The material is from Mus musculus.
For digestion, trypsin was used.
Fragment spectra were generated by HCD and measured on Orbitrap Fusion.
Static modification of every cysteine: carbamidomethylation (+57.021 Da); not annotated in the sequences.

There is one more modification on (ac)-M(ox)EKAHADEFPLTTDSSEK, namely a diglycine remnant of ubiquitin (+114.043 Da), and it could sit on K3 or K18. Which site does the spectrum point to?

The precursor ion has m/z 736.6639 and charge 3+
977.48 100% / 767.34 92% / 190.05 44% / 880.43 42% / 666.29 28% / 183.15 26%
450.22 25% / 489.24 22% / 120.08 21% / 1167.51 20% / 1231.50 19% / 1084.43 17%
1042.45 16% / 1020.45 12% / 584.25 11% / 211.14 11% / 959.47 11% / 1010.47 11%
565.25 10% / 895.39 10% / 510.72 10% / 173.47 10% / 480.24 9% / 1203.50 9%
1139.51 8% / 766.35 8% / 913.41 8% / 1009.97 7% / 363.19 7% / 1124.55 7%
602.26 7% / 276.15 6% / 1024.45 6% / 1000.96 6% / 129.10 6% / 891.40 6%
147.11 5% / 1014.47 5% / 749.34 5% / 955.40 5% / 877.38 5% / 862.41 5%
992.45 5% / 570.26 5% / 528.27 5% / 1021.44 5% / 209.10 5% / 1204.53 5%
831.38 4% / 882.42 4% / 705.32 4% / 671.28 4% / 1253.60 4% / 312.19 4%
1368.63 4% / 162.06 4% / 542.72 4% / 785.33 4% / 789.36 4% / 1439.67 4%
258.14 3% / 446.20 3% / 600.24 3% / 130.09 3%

The modification is on K3: (ac)-M(ox)EK(gg)AHADEFPLTTDSSEK. Placement on K3 fits y7 at 767.34, y8 at 880.43 and y9 at 977.48; placement on K18 does not.

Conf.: 0.99
Matched peaks: 120.08 is imm(F), 129.10 is y1-H2O, 130.09 is y1-NH3, 147.11 is y1, 162.06 is a1, 183.15 is internal-PL-CO, 190.05 is b1, 209.10 is internal-AH, 211.14 is internal-PL, 258.14 is y2-H2O, 276.15 is y2, 312.19 is internal-PLT, 363.19 is y3, 450.22 is y4, 480.24 is y9-H2O++, 489.24 is y9++, 528.27 is internal-PLTTD, 542.72 is b8++, 565.25 is y5, 666.29 is y6, 749.34 is y7-H2O, 767.34 is y7, 862.41 is y8-H2O, 880.43 is y8, 891.40 is b7-CH4SO, 955.40 is b7, 959.47 is y9-H2O, 977.48 is y9, 1000.96 is y17-H2O++, 1009.97 is y17++, 1010.47 is y17++ isotope, 1020.45 is b8-CH4SO, 1084.43 is b8, 1124.55 is y10, 1167.51 is b9-CH4SO, 1231.50 is b9, 1253.60 is y11, 1368.63 is y12, 1439.67 is y13